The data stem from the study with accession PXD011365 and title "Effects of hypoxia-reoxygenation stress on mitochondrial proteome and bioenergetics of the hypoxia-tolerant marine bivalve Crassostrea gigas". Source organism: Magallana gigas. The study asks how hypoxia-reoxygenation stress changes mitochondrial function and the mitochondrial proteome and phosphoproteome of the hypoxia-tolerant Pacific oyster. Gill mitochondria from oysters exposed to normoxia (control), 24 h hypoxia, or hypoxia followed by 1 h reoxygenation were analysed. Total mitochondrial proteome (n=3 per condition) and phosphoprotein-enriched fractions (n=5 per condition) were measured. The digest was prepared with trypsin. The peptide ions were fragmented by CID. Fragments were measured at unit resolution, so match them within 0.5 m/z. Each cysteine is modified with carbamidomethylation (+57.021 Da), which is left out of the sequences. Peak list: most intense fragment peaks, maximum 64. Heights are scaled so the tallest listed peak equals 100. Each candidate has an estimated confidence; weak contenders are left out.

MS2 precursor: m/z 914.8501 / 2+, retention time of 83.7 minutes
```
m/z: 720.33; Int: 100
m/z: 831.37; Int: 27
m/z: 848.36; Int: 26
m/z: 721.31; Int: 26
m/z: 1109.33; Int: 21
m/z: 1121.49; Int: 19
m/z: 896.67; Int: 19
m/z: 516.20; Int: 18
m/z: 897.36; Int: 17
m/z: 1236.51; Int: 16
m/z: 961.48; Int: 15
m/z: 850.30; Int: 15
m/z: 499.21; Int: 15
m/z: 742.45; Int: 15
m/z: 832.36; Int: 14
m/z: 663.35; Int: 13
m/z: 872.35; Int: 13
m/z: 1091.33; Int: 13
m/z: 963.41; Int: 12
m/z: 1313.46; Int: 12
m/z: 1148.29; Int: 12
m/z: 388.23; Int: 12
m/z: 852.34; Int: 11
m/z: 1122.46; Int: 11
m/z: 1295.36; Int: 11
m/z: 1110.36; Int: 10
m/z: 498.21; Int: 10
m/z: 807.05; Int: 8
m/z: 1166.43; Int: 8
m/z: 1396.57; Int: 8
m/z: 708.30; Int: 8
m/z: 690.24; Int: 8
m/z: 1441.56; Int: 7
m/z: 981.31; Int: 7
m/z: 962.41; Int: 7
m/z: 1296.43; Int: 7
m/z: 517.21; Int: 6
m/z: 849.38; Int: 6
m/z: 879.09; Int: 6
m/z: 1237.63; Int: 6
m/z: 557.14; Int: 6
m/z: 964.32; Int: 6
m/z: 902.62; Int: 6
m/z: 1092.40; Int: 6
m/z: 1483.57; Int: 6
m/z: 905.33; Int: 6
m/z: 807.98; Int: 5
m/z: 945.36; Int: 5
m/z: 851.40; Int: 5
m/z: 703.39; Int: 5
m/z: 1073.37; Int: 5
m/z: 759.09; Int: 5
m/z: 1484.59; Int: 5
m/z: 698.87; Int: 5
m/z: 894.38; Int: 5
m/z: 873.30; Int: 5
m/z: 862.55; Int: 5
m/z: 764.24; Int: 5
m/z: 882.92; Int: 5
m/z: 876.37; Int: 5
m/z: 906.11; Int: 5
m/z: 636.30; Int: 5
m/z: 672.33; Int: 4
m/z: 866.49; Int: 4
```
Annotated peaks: 388.23: y3 | 516.20: y4 | 663.35: y5 | 720.33: y6 | 848.36: y7 | 961.48: y8 | 1121.49: y9 | 1236.51: y10 | 1396.57: y11 | 698.87: y11(2+) | 1483.57: y12 | 742.45: y12(2+) | 807.05: y13(2+) | 708.30: b6 | 981.31: b8 | 1109.33: b9 | 1166.43: b10 | 1313.46: b11 | 1441.56: b12 | 498.21: y4-H2O | 499.21: y4-NH3 | 831.37: y7-NH3 | 690.24: b6-H2O | 963.41: b8-H2O | 1091.33: b9-H2O | 850.30: y14(2+) or b7-H2O | 517.21: y4 M+1 | 721.31: y6 M+1 | 832.36: y7-NH3 M+1 | 849.38: y7 M+1 | 962.41: y8 M+1 | 1110.36: b9 M+1 | 1122.46: y9 M+1 | 1237.63: y10 M+1 | 1484.59: y12 M+1
Peptide candidates: {"ESESCDCLQGFQMTH": "99%"}
PTMs: only the fixed ones; Formula: C72H109N21O29S3; Monoisotopic mass: 1827.6862 Da; Precursor error: -0.3 ppm; Backbone bonds with an ion: 11 of 14; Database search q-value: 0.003; Measured neutral mass: 1827.686 Da; Termini: one end was not made by the enzyme